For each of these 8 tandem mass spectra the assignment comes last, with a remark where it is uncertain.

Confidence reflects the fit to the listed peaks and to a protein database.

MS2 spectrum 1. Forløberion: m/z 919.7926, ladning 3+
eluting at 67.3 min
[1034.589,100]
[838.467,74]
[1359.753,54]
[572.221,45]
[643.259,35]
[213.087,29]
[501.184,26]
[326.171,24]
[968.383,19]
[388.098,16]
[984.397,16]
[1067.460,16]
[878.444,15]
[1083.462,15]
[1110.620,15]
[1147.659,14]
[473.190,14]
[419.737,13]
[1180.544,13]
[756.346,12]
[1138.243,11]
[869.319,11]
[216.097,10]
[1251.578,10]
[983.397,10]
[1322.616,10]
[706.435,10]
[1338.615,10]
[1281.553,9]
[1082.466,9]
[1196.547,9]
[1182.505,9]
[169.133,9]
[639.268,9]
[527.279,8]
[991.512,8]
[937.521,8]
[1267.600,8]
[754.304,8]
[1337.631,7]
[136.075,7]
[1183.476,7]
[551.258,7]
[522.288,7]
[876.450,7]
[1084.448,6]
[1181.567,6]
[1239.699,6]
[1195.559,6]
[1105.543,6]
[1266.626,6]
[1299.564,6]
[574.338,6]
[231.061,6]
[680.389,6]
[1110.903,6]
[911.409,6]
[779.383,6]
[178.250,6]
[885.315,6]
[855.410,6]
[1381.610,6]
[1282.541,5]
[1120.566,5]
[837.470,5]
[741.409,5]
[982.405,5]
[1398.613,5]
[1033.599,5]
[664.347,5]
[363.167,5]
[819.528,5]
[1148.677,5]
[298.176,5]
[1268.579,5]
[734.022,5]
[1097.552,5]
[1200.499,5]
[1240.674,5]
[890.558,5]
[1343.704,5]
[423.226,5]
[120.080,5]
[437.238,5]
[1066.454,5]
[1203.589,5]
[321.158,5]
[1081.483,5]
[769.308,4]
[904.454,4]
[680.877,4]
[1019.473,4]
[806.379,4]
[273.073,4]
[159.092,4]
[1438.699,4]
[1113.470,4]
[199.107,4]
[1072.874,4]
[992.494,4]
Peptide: SQFFEQGSSDSVVPDLPVPTISAPSR(+10)
Chance of being right: 99%
Mass error: +1.0 ppm; Matched intensity: 38%; Backbone bonds with an ion: 13 of 25; From protein: LIM domain only protein 7 (LMO7, Q8WWI1); Position in protein: 1197-1222; Taxon: Homo sapiens; Neutral mass: 2756.356 Da
Fragment annotation:
- Imm-F, 120.08
- b2, 216.10
- internal-VPT, 298.18
- internal-PDL, 326.17
- b3, 363.17
- y8²⁺, 419.74
- y4-NH3, 423.23
- y5, 527.28
- y11²⁺, 574.34
- b5, 639.27
- y13²⁺, 680.39
- y7, 741.41
- y8, 838.47
- y9, 937.52
- y10, 1034.59
- b10, 1113.47
- y11, 1147.66
- b11-NH3, 1183.48
- b11, 1200.50
- b12-H2O, 1281.55
- b12-NH3, 1282.54
- b12, 1299.56
- y13, 1359.75
- b13-NH3, 1381.61
- b13, 1398.61

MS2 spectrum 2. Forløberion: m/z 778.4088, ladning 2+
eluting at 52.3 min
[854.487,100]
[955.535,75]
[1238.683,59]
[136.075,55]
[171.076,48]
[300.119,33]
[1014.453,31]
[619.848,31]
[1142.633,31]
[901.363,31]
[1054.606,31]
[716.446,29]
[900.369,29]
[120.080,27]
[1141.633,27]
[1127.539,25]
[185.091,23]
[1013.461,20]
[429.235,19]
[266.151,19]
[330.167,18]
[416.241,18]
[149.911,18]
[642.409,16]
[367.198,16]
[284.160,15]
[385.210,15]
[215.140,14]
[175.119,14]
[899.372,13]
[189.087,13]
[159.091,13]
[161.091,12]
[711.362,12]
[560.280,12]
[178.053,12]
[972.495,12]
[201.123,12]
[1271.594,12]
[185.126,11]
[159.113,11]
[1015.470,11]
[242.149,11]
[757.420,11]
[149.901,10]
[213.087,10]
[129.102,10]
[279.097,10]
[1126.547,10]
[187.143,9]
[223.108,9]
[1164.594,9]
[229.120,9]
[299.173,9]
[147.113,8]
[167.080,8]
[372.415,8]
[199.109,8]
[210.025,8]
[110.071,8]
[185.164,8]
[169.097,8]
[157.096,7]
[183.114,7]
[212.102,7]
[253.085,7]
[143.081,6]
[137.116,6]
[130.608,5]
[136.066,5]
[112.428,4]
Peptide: STEPSVTPDLLNFK(+8)
Chance of being right: 99%
Mass error: +0.6 ppm; Matched intensity: 45%; Backbone bonds with an ion: 8 of 13; From protein: Myosin phosphatase Rho-interacting protein (MPRIP, Q6WCQ1); Position in protein: 377-390; Taxon: Homo sapiens; Neutral mass: 1554.803 Da
Fragment annotation:
- Imm-F, 120.08
- y1-H2O, 137.12
- a2, 161.09
- b2-H2O, 171.08
- b2, 189.09
- internal-PSV-H2O, 266.15
- internal-PSV, 284.16
- b3-H2O, 300.12
- internal-PSVT, 385.21
- y3, 416.24
- y11²⁺, 619.85
- y5, 642.41
- y7, 854.49
- y8, 955.54
- y9, 1054.61
- y10, 1141.63
- y10 iso1, 1142.63
- y11, 1238.68

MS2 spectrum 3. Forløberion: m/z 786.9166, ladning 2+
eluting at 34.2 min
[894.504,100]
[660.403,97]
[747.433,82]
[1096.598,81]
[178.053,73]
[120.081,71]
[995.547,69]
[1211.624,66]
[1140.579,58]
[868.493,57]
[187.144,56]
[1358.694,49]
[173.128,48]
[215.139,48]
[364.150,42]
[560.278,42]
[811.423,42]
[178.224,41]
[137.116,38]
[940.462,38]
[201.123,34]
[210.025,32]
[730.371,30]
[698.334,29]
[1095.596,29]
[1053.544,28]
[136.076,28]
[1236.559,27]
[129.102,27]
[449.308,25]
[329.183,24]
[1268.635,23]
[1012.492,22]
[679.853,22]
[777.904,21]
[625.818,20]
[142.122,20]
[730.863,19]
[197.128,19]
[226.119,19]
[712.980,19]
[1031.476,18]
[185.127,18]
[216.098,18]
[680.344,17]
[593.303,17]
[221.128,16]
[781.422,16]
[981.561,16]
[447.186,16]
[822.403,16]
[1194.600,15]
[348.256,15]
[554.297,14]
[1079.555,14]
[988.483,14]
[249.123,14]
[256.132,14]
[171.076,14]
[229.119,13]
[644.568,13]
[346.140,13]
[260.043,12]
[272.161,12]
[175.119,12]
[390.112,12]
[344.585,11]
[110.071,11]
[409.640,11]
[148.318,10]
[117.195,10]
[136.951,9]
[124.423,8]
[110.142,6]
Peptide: LTFDTTFSPNTGK(+8)K(+8)
Chance of being right: 99%
Mass error: +1.3 ppm; Matched intensity: 48%; Backbone bonds with an ion: 10 of 13; From protein: Non-selective voltage-gated ion channel VDAC2 (VDAC2, P45880); Position in protein: 108-121; Taxon: Homo sapiens; Neutral mass: 1571.819 Da
Fragment annotation:
- Imm-F, 120.08
- y1-H2O, 137.12
- a2, 187.14
- b2-H2O, 197.13
- b2, 215.14
- internal-NT, 216.10
- internal-TF-CO, 221.13
- internal-TF, 249.12
- internal-TFD-H2O, 346.14
- y3, 348.26
- internal-TFD, 364.15
- y4, 449.31
- b5-H2O, 560.28
- y6, 660.40
- y12²⁺, 679.85
- y13²⁺, 730.37
- y7, 747.43
- parent-H2O²⁺, 777.90
- y8, 894.50
- y9, 995.55
- y10, 1096.60
- y11-NH3, 1194.60
- y11, 1211.62
- y12, 1358.69

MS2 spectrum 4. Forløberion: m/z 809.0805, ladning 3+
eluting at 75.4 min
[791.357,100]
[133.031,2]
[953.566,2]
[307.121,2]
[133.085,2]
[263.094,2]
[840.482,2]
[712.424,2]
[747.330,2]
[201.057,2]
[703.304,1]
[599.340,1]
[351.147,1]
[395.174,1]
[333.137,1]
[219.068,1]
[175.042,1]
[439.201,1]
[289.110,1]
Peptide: ELDLSNNC(cam)LGDAGILQLVESVR(+10)
Chance of being right: 60%
Neutral mass: 2424.220 Da
Fragment annotation:
- y5, 599.34
- y6, 712.42
- y7, 840.48
- y8, 953.57

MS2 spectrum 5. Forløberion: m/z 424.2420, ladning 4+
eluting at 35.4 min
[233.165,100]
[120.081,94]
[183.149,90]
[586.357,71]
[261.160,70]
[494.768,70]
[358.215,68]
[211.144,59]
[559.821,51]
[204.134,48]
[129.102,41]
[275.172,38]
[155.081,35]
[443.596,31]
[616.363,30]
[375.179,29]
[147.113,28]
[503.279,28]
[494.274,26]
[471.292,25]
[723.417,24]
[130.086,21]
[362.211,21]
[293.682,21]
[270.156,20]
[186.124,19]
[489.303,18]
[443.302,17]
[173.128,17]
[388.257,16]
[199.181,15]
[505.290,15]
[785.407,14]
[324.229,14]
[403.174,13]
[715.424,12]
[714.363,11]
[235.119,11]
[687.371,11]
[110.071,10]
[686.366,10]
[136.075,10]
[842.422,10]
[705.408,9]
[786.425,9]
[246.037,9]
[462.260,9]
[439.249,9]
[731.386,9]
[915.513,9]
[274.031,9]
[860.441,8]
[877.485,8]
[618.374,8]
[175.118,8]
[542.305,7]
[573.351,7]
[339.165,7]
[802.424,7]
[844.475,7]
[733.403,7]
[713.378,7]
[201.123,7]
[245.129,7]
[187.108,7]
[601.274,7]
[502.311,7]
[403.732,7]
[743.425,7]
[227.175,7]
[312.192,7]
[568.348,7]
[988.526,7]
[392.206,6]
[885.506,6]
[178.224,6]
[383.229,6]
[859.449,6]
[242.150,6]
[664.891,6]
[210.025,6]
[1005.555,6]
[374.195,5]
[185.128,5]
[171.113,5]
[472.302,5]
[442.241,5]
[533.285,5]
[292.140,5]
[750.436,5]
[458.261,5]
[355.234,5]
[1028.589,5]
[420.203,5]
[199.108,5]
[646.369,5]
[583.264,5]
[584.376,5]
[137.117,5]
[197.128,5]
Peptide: unidentified
Neutral mass: 1692.939 Da

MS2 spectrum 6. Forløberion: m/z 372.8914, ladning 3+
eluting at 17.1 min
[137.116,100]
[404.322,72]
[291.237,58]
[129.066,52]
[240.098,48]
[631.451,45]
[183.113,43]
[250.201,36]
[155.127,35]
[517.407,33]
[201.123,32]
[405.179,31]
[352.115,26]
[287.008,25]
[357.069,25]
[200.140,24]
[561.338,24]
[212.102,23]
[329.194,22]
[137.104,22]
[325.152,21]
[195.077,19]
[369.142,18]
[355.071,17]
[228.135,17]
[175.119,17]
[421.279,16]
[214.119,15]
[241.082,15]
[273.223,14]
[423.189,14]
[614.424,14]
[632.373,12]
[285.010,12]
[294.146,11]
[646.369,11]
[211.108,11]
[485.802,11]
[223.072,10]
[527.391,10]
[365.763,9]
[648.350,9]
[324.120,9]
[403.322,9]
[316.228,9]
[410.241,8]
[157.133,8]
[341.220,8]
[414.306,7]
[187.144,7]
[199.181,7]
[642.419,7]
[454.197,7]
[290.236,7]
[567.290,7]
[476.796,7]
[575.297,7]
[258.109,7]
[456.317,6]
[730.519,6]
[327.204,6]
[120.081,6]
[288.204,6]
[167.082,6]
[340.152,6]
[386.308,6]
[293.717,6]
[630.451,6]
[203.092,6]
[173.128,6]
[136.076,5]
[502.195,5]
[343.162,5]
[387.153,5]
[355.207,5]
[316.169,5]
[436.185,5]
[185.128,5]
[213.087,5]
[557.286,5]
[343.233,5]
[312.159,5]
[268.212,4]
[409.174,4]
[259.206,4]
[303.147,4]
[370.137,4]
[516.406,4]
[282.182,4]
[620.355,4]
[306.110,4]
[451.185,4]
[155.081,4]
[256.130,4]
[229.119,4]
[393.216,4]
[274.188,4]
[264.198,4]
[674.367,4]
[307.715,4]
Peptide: EQEVNILK(+8)K(+8)
Chance of being right: 99%
Mass error: +0.2 ppm; Matched intensity: 40%; Backbone bonds with an ion: 7 of 8; From protein: Myosin-9 (MYH9, P35579); Position in protein: 1166-1174; Taxon: Homo sapiens; Neutral mass: 1115.652 Da
Fragment annotation:
- y1-H2O, 137.12
- y1, 155.13
- b2-H2O, 240.10
- b2-NH3, 241.08
- b2, 258.11
- y4²⁺, 259.21
- y2, 291.24
- y5-NH3²⁺, 307.72
- y5²⁺, 316.23
- internal-EVN-H2O, 325.15
- internal-VNI, 327.20
- internal-NIL, 341.22
- internal-EVN, 343.16
- y6²⁺, 365.76
- b3-H2O, 369.14
- y3-H2O, 386.31
- b3, 387.15
- y3, 404.32
- y7-H2O²⁺, 421.28
- y8-NH3²⁺, 485.80
- y4, 517.41
- y5-NH3, 614.42
- y5, 631.45
- y6, 730.52

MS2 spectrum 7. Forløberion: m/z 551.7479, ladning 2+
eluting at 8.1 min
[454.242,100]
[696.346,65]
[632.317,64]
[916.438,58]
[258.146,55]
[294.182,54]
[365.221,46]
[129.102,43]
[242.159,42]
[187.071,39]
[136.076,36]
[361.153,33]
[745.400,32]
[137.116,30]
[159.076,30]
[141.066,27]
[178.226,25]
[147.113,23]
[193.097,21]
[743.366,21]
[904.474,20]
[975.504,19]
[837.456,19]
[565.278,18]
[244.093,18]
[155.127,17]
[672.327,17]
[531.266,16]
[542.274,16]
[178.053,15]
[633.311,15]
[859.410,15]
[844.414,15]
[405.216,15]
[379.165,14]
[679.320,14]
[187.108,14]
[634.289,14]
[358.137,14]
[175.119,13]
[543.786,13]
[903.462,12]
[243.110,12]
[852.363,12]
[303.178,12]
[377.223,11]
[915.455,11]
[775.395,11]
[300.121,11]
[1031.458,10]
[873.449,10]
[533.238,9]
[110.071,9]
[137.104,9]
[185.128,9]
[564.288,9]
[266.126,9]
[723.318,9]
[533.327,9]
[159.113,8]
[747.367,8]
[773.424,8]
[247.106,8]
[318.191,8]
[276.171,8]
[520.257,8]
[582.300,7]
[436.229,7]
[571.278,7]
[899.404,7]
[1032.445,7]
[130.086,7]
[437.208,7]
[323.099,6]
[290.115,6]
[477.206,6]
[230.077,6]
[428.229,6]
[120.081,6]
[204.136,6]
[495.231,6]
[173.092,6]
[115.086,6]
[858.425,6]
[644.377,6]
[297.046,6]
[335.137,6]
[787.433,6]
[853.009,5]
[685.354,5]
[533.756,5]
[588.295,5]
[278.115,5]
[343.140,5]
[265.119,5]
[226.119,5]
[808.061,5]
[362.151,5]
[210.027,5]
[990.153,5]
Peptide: ADGYNQPDSK(+8)
Chance of being right: 99%
Mass error: -0.5 ppm; Matched intensity: 34%; Backbone bonds with an ion: 8 of 9; Neutral mass: 1101.481 Da
Fragment annotation:
- Imm-Y, 136.08
- y1-H2O, 137.12
- y1, 155.13
- a2, 159.08
- b2, 187.07
- y2, 242.16
- b3, 244.09
- internal-PDS, 300.12
- internal-GYN, 335.14
- y4-H2O, 436.23
- y4-NH3, 437.21
- y4, 454.24
- y5-H2O, 564.29
- y5-NH3, 565.28
- y5, 582.30
- y6-NH3, 679.32
- y6, 696.35
- y7, 859.41
- y8-NH3, 899.40
- y8, 916.44
- y9, 1031.46

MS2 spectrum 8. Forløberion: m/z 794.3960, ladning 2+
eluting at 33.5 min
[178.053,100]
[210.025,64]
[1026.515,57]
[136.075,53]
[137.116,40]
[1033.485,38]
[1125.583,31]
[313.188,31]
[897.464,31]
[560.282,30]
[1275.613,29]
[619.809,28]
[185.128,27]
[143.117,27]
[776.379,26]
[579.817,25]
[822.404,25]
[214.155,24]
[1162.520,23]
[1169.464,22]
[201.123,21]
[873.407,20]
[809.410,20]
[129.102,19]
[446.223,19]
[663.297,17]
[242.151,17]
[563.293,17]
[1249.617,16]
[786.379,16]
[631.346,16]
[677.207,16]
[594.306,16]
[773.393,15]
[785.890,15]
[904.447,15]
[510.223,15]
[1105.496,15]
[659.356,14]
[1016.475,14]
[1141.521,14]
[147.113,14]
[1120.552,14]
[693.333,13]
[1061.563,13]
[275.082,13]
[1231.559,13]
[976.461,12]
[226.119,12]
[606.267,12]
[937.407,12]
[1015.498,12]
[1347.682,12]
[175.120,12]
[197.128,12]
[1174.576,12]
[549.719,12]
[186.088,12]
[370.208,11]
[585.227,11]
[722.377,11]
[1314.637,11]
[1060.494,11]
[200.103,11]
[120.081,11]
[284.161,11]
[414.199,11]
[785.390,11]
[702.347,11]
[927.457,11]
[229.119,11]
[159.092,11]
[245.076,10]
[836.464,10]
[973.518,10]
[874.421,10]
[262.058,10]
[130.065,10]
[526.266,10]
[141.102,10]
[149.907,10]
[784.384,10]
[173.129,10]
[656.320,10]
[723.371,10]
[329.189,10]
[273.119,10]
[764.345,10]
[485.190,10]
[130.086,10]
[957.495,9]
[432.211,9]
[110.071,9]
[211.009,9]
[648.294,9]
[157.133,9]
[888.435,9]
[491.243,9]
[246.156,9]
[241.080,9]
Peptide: IAQLEEQLD(cam)NETK
Chance of being right: 65%
Next best: IAQLEEQLDNE(cam)TK (confidence 5%)
Positional isomers that this scan does not fully resolve.
Neutral mass: 1586.777 Da
Fragment annotation, assuming the first:
- y1-H2O, 129.10
- y1-NH3, 130.09
- y1, 147.11
- a2, 157.13
- b2, 185.13
- b3, 313.19
- y4, 491.24
- y5, 663.30
- y11-H2O²⁺, 693.33
- y11²⁺, 702.35
- y6, 776.38
- parent-H2O²⁺, 785.39
- parent-NH3²⁺, 785.89
- y7, 904.45
- y8, 1033.49
- y9, 1162.52
- y10, 1275.61

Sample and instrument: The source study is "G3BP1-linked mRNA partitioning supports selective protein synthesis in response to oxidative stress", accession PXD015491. Sample source (organism): Homo sapiens. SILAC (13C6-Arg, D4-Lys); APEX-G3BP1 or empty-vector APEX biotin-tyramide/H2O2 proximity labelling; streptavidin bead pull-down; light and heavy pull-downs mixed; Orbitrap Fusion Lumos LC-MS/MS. Digestion enzyme: trypsin. The mass spectrometer used was Orbitrap Fusion Lumos, with HCD as the fragmentation method.